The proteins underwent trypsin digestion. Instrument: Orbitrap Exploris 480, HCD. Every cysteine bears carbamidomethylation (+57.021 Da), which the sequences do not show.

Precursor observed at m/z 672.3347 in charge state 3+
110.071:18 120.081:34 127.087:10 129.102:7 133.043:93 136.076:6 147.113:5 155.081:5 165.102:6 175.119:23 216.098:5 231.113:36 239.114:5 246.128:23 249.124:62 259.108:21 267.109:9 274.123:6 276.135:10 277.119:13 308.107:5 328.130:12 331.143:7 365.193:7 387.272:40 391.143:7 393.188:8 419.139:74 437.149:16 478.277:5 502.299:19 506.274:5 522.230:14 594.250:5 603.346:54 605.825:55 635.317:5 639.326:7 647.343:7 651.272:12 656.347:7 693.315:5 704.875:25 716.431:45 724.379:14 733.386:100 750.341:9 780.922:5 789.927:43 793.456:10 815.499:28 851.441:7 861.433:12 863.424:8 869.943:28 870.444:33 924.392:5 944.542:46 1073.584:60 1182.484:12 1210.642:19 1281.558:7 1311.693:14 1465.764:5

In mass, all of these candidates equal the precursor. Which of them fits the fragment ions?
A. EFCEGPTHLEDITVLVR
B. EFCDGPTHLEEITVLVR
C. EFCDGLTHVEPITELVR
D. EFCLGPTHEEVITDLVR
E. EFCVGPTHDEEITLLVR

It is D, EFCLGPTHEEVITDLVR.

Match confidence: very high, 99%
Fragment annotation:
| m/z | ion |
|---|---|
| 175.119 | y1 |
| 387.272 | y3 |
| 502.299 | y4 |
| 603.346 | y5 |
| 716.431 | y6 |
| 815.499 | y7 |
| 944.542 | y8 |
| 1073.584 | y9 |
| 1210.642 | y10 |
| 605.825 | y10++ |
| 1311.693 | y11 |
| 656.347 | y11++ |
| 704.875 | y12++ |
| 1465.764 | y13 |
| 733.386 | y13++ |
| 789.927 | y14++ |
| 869.943 | y15++ |
| 277.119 | b2 |
| 437.149 | b3 |
| 647.343 | y11-H2O++ |
| 724.379 | y13-H2O++ |
| 780.922 | y14-H2O++ |
| 861.433 | y15-NH3++ |
| 259.108 | b2-H2O |
| 419.139 | b3-H2O |
| 1182.484 | b10-H2O |
| 1281.558 | b11-H2O |
| 249.124 | a2 |
| 127.087 | internal GP-CO |
| 155.081 | internal GP |
| 239.114 | internal TH |
| 246.128 | internal CL-CO |
| 267.109 | internal HE |
| 274.123 | internal CL |
| 308.107 | internal FC |
| 331.143 | internal CLG |
| 393.188 | internal GPTH |
| 594.250 | internal PTHEE |
| 693.315 | internal PTHEEV |
| 110.071 | H immonium |
| 120.081 | F immonium |
| 133.043 | C(cam) immonium |
| 870.444 | y15++ 13C |